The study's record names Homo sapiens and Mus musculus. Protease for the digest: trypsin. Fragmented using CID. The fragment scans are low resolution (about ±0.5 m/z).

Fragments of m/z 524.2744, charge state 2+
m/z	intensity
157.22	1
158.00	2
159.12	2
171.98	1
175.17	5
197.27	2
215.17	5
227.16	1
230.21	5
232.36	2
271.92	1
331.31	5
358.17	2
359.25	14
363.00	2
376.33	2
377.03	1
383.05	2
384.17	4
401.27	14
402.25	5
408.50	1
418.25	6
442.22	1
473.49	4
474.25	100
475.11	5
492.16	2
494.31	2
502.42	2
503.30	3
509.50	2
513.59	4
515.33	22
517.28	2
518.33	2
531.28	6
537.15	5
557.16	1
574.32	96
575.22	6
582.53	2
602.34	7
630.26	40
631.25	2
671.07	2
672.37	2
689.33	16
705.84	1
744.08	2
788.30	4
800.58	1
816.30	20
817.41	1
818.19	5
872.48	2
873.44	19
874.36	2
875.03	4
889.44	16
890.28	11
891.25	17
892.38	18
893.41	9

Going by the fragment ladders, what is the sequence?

At charge 2+, a precursor m/z of 524.2744 gives a neutral mass of 1046.534 Da.

y series | from C-terminus | start H2O + H+ (19.018):
y1 175.17: +156.15 = R
y3 418.25: +243.08 = a gap, perhaps D + Q, or E + N, or G + W, or R + S
y ion 574.32: +156.07 = a gap, perhaps R, or G + V
y ion 689.33: +115.01 = D
Subtract the last y ion from the whole peptide (MH+): 358.21 = E with the terminal +229.16

b-ion ladder, read starting at the N-terminus, from a single proton (1.007):
b1 359.25: +358.24 = E with the terminal +229.16
b2 474.25: +115.00 = D
b3 531.28: +57.03 = G
b4 630.26: +98.98 = V
b5 816.30: +186.04 = W
b6 873.44: +57.14 = G
From the end of the b ladder to the whole peptide (MH+, less water): 156.09 = R

Matched to (tmt)-EDGVWGR, 1046.535 Da calc.

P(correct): 99%
Peak identities: b2 474.25, y5 574.32, b4 630.26, parent-H2O^2 515.33, b5 816.30, b6 873.44, y6 689.33, y3-NH3 401.27, b1 359.25, a4 602.34, y5+i 575.22, b3 531.28, y3 418.25, y1 175.17, y2-NH3 215.17, b2+i 475.11, y3-NH3+i 402.25, a1 331.31, a3 503.30, b4+i 631.25, b6+i 874.36, b5+i 817.41